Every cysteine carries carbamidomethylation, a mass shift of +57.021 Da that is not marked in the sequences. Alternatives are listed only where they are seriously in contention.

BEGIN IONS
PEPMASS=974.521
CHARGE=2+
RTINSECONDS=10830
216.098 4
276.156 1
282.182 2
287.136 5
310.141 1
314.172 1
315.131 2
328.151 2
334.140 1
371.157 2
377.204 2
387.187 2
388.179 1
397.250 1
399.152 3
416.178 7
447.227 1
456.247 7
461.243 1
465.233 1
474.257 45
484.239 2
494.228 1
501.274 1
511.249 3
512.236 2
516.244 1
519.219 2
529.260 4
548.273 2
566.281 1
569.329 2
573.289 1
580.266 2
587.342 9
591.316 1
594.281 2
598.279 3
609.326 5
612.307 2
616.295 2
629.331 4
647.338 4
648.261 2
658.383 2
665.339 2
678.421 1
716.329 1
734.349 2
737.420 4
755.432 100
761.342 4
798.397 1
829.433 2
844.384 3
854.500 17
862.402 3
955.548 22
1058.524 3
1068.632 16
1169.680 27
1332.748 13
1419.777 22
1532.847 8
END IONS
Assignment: TNAELSYTLTVPALPTEK
Estimated confidence: 0.99
Modifications: none | Elemental formula: C87H142N20O30 | Calculated monoisotopic mass: 1947.0201 Da | Bond coverage: 15 of 17 | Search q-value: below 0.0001 | Taxon: Toxoplasma gondii | Residues whose order the peaks leave open: T1-N2, E17-K18
Peaks accounted for:
b2: 216.098
y2: 276.156
internal PAL: 282.182
b3: 287.136
internal PTE-H2O: 310.141
internal AEL: 314.172
internal NAE: 315.131
internal PTE: 328.151
y3: 377.204
b4-NH3: 399.152
b4: 416.178
y4-H2O: 456.247
internal LSYT: 465.233
y4: 474.257
b5-H2O: 511.249
b5-NH3: 512.236
b5: 529.260
y5-H2O: 569.329
y5: 587.342
b6-H2O: 598.279
internal PALPTE: 609.326
b6: 616.295
y6: 658.383
y7-H2O: 737.420
y7: 755.432
b7-H2O: 761.342
y8: 854.500
b8-H2O: 862.402
y9: 955.548
y10: 1068.632
y11: 1169.680
y12: 1332.748
y13: 1419.777

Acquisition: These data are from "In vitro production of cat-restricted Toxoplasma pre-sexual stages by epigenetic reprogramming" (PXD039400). The study covers Homo sapiens and Toxoplasma gondii RH. Sample details: strain: RH AP2XII-1 mAID / AP2XI-2 mAID; material: infected human foreskin fibroblast cells; genotype: AP2XII-1 and AP2XI-2 conditional double knockdown (auxin-inducible degron); treatment: indole-3-acetic acid (AP2 depletion); time: 48 h; medium: DMEM with 10% fetal bovine serum. enzyme=trypsin. MS instrument: Q Exactive HF.